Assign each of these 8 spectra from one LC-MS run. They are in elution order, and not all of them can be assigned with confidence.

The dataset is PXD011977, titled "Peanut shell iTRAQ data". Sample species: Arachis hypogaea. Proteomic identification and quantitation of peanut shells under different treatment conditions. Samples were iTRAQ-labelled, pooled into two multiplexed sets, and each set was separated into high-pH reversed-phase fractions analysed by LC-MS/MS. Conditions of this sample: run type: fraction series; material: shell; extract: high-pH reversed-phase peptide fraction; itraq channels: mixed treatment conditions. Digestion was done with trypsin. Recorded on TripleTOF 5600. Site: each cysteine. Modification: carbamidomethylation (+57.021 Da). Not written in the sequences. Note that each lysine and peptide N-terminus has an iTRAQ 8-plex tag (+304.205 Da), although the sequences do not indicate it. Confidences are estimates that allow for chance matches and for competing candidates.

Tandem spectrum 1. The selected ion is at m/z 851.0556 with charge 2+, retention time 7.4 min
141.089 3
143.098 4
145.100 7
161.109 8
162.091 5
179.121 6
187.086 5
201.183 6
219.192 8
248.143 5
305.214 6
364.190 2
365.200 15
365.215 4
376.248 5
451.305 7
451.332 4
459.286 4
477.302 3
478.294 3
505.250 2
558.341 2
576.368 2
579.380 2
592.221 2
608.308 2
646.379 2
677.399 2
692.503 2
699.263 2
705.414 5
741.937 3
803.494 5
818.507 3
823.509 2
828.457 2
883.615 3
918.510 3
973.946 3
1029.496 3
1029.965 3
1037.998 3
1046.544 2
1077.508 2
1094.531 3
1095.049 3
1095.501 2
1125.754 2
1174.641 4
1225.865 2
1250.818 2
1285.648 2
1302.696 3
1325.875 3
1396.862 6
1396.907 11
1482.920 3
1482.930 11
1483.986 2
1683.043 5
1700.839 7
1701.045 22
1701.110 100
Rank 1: ATVELKK, 90%
PTMs: only the fixed ones; Error: +0.1 ppm
Labelled peaks: 1701.110 is p, 305.214 is intact tag, 376.248 is b(1), 705.414 is b(4), 459.286 is b(2)-H2O, 883.615 is y(2), 818.507 is b(5), 477.302 is b(2), 1325.875 is y(6), 1250.818 is b(6), 1125.754 is y(4), 576.368 is b(3)

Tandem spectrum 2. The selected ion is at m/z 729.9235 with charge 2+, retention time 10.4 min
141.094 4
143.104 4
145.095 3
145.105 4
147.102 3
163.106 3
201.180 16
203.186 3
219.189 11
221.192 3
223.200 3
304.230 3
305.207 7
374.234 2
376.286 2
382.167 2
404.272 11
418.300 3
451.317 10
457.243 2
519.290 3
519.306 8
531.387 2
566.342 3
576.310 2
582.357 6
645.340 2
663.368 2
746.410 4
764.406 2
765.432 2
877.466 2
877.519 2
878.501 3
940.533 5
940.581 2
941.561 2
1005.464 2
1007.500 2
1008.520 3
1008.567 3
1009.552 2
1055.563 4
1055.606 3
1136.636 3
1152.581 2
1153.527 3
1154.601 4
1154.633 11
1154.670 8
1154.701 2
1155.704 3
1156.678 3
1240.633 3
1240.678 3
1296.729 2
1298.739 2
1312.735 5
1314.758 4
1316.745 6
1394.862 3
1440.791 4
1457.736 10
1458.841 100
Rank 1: VDGSTIMK, 90%
PTMs: only the fixed ones; Error: -3.3 ppm
Labelled peaks: 1458.841 is p, 451.317 is y(1), 519.306 is b(2), 582.357 is y(2), 940.533 is y(6), 1055.563 is y(7), 519.290 is y(7)-H2O++, 1008.520 is b(7), 663.368 is b(4), 376.286 is a(1), 764.406 is b(5), 645.340 is b(4)-H2O

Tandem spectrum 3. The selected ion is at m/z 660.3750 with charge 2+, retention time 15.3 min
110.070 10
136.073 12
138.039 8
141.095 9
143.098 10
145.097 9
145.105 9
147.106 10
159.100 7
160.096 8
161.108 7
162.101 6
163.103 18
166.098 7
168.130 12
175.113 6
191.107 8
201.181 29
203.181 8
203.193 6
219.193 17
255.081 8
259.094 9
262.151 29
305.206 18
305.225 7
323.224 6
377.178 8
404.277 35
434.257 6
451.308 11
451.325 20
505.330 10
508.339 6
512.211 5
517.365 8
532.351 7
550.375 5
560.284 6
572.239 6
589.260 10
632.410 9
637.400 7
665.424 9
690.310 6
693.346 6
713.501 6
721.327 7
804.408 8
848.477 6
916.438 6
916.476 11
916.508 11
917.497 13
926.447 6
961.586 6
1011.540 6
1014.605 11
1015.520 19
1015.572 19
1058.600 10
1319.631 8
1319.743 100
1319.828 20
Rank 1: VLLTPDDSR, 99%
PTMs: only the fixed ones; Error: -3.4 ppm
Labelled peaks: 1319.743 is p, 404.277 is b(1), 262.151 is y(2), 916.476 is y(8), 1058.600 is b(7), 589.260 is y(5), 517.365 is b(2), 377.178 is y(3), 690.310 is y(6), 572.239 is y(5)-NH3

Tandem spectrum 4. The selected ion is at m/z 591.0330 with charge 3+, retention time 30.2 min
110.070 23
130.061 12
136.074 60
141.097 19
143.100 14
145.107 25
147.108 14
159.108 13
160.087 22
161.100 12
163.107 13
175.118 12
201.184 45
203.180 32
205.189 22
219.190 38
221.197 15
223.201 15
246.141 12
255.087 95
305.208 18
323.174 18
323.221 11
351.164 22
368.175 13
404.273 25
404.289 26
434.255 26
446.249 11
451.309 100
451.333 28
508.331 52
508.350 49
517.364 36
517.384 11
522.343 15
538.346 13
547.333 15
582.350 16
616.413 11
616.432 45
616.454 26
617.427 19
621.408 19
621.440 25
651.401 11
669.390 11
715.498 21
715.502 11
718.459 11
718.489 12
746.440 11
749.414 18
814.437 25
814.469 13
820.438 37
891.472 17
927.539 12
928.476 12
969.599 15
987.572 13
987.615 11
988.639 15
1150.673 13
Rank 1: VLVVGGTGYIGK, 50%; VLVVGGTGYLGK, 50%
Mass alone cannot separate the I and L versions.
Labelled peaks under the best match: 136.074 is immonium Y, 508.331 is y(2), 616.432 is b(3), 517.364 is b(2), 969.599 is b(8)-H2O, 1150.673 is b(9), 987.615 is b(8), 715.502 is b(4)

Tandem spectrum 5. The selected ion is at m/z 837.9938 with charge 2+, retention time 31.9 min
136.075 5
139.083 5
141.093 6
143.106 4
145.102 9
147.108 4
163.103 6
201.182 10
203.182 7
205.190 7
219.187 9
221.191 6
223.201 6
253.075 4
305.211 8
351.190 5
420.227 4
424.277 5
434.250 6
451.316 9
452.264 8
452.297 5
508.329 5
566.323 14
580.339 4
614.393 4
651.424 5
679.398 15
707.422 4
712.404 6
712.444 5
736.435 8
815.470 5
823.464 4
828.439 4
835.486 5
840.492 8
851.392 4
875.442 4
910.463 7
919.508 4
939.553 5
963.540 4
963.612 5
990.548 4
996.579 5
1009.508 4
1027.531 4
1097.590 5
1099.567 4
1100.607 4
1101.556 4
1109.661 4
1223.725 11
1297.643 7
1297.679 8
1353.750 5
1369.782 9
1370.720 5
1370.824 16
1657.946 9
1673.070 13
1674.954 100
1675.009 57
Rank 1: FNIGVQFGGK, 99%
PTMs: only the fixed ones; Error: +1.0 ppm
Labelled peaks: 679.398 is b(3), 566.323 is b(2), 1223.725 is y(9), 451.316 is y(1), 840.492 is y(5), 305.211 is intact tag, 736.435 is b(4), 651.424 is a(3), 835.486 is b(5), 996.579 is y(7), 939.553 is y(6), 1109.661 is y(8), 823.464 is y(5)-NH3, 963.540 is b(6)

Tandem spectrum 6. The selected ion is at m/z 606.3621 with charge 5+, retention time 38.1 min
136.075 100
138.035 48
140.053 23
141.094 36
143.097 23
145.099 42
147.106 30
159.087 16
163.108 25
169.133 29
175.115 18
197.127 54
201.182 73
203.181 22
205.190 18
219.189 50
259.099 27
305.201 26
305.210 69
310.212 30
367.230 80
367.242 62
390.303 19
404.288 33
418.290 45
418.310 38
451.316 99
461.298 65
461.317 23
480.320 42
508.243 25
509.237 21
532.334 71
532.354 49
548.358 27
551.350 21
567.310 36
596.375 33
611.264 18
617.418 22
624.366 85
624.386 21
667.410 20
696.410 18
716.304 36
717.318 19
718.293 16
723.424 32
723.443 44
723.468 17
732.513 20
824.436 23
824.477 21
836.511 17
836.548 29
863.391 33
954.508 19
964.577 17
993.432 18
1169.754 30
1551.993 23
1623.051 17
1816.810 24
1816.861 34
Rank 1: VGYVIQGNNGVAGIVLANTKK, 99%
PTMs: only the fixed ones; Error: -8.8 ppm
Labelled peaks: 136.075 is immonium Y, 451.316 is y(1), 624.366 is b(3), 461.298 is b(2), 723.443 is b(4), 596.375 is a(3), 404.288 is b(1), 1169.754 is y(5), 1551.993 is y(9), 964.577 is b(6), 836.511 is b(5), 1623.051 is y(10)

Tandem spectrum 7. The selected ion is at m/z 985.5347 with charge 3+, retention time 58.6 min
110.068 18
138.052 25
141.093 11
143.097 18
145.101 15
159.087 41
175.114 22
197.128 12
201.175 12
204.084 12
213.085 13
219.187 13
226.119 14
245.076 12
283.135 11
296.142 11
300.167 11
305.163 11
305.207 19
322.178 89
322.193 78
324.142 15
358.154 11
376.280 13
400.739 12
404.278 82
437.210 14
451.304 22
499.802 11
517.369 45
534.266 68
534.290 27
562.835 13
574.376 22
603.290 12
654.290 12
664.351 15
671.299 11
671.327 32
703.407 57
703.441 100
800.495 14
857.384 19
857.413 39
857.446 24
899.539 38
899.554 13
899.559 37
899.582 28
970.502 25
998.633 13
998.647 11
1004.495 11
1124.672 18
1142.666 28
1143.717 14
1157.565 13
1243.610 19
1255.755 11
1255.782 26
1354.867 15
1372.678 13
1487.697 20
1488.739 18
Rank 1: VIGEPVVSGLVLDESWLWHPDFR, 99%
PTMs: only the fixed ones; Error: +6.0 ppm
Labelled peaks: 703.441 is b(4), 404.278 is b(1), 322.193 is y(2), 534.266 is y(4), 517.369 is b(2), 857.413 is y(6), 671.327 is y(5), 1142.666 is b(9), 534.290 is internal LWHP, 970.502 is y(7), 574.376 is b(3), 1487.697 is y(11), 1243.610 is y(9), 1124.672 is b(9)-H2O, 437.210 is y(3), 800.495 is b(5), 376.280 is a(1), 899.554 is b(6), 998.633 is b(7), 1372.678 is y(10), 197.128 is internal PV, 654.290 is y(5)-NH3, 1255.755 is b(10), 305.163 is y(2)-NH3

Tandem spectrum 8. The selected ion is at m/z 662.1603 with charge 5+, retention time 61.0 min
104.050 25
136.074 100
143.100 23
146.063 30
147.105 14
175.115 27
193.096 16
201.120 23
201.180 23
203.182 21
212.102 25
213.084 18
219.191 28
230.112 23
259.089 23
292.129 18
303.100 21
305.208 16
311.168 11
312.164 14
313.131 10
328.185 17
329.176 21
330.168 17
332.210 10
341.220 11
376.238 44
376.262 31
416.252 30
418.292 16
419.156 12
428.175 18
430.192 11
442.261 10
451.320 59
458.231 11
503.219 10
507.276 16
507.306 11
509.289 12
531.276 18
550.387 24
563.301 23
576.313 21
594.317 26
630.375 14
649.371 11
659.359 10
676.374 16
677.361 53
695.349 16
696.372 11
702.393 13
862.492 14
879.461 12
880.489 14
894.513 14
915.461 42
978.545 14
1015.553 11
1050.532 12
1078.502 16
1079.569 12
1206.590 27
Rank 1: AMSTYGYQIVQTLIVDIEPDTNVK, 90%
PTMs: only the fixed ones; Error: -0.8 ppm
Labelled peaks: 136.074 is immonium Y, 451.320 is y(1), 677.361 is b(4)-H2O, 915.461 is b(6), 1206.590 is b(8), 594.317 is b(3), 104.050 is immonium M, 550.387 is y(2), 576.313 is b(3)-H2O, 428.175 is internal PDTN, 328.185 is internal IVD, 1078.502 is b(7), 862.492 is y(5)-H2O, 880.489 is y(5), 341.220 is internal QIV, 430.192 is internal DTNV